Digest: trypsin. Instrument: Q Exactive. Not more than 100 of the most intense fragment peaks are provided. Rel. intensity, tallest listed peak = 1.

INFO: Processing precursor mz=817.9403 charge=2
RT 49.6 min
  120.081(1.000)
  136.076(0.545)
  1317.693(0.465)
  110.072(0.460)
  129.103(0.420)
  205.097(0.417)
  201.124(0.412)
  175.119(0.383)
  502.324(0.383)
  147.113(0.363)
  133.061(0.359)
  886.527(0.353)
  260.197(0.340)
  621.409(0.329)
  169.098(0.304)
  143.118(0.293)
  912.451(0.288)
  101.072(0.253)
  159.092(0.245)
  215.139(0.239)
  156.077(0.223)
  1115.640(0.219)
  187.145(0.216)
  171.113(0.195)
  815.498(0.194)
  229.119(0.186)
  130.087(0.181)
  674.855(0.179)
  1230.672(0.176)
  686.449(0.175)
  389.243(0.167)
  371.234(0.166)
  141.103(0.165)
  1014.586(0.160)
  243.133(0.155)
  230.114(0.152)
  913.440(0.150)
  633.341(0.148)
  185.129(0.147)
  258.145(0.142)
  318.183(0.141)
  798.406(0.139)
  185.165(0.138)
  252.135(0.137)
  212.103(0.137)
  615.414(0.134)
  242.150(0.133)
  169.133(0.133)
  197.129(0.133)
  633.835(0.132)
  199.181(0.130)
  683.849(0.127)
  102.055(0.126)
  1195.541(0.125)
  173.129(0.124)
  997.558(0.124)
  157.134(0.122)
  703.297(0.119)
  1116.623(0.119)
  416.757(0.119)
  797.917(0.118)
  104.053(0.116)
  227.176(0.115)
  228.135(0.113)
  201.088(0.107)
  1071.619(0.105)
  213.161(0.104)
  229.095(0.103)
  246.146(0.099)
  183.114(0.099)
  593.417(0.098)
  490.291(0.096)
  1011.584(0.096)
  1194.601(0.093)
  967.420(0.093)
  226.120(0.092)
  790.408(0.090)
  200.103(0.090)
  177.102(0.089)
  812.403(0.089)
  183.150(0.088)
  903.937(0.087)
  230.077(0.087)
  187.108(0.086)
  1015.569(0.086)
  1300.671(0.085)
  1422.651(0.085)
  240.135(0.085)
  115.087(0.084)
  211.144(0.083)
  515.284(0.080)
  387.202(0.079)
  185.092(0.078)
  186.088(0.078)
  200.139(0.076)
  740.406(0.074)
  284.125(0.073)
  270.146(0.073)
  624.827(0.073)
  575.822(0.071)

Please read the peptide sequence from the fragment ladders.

Given a precursor m/z of 817.9403 and a charge of 2+, the neutral mass equals 1633.866 Da.

Series: y; read from: C-terminus; start: water plus a proton (19.018):
y1 147.113: +128.095 = K
y2 260.197: +113.084 = L/I
y3 389.243: +129.046 = E
y4 502.324: +113.081 = L/I
y5 615.414: +113.090 = L/I
y6 686.449: +71.035 = A
y7 815.498: +129.049 = E
y8 886.527: +71.029 = A
y9 1014.586: +128.059 = Q
y10 1115.640: +101.054 = T
y11 1230.672: +115.032 = D
y12 1317.693: +87.021 = S
What is left from the last y ion to MH+: 317.18 = a gap (residues unknown)

From a start of one proton (1.007), the b ions read from the N-terminal end:
b2 205.097: +204.090 = a gap (could be F + G, in either order)
b3 318.183: +113.086 = L/I

Partial sequence: {204.090}LSDTQAEALLELK. I and L are not distinguished.

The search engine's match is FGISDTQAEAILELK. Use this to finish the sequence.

204.090: FG, 204.090 by calculation
Total: 1633.856 Da calculated, 1633.866 Da from the precursor.

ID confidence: 99%
Labelled peaks: immonium Q at 101.072 | immonium E at 102.055 | immonium F at 120.081 | y1-H2O at 129.103 | y1-NH3 at 130.087 | y1 at 147.113 | a2 at 177.102 | b2 at 205.097 | int. GIS-H2O at 240.135 | int. GIS at 258.145 | y2 at 260.197 | b3 at 318.183 | y3-H2O at 371.234 | b4-H2O at 387.202 | y3 at 389.243 | y4 at 502.324 | y5 at 615.414 | y6 at 686.449 | y7 at 815.498 | y8 at 886.527 | y9-NH3 at 997.558 | y9 at 1014.586 | y10 at 1115.640 | y11 at 1230.672 | y12-NH3 at 1300.671 | y12 at 1317.693